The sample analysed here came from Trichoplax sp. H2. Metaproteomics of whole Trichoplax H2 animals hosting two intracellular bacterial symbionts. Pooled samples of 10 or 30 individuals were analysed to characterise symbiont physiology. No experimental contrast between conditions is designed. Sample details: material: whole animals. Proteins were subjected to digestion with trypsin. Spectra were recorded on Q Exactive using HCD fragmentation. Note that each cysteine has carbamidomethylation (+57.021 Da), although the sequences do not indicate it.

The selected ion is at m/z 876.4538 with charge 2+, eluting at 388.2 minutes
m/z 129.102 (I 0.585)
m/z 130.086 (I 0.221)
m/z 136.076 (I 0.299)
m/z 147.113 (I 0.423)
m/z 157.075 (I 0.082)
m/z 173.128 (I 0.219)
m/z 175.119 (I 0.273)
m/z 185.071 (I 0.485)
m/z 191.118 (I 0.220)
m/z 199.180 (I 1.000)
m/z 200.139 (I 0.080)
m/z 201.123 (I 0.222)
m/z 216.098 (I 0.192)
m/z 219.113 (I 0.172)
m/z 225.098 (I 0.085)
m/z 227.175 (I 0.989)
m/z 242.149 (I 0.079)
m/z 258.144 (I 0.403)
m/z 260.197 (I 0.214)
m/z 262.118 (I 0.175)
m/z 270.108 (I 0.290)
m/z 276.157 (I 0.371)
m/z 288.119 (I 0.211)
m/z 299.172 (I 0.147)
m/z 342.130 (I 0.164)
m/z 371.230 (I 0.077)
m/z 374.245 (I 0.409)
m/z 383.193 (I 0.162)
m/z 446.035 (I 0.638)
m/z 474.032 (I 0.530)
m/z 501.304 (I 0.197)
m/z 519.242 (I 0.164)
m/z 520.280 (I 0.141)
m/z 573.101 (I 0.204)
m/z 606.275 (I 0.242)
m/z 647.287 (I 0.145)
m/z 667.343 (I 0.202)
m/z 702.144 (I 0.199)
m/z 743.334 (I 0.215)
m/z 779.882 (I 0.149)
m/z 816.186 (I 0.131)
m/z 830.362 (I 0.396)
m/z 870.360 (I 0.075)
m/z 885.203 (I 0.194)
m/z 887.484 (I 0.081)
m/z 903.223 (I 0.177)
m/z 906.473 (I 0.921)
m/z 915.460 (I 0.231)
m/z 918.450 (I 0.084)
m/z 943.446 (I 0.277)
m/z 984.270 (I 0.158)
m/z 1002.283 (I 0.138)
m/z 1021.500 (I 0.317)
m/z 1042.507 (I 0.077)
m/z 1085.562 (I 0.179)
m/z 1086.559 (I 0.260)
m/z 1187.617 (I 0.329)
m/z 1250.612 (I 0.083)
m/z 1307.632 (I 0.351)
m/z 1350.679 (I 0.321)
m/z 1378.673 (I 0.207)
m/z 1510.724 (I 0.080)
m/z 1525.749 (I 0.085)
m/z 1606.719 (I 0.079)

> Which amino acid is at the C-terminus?
Lysine, i.e. K.

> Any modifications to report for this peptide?
Modifications to report: none.

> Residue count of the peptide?
The peptide is 16 residues long.

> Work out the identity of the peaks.
147.113 y1 | 260.197 y2 | 520.280 y4 | 667.343 y5 | 906.473 y8 | 1021.500 y9 | 1250.612 y11 | 1307.632 y12 | 1378.673 y13 | 1525.749 y14 | 227.175 b2 | 374.245 b3 | 1085.562 b11 | 129.102 y1-H2O | 130.086 y1-NH3 | 371.230 y3-H2O | 199.180 a2 | 647.287 int PAAFME

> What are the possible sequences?
1. LIFAGTQDPAAFMEIK - 99%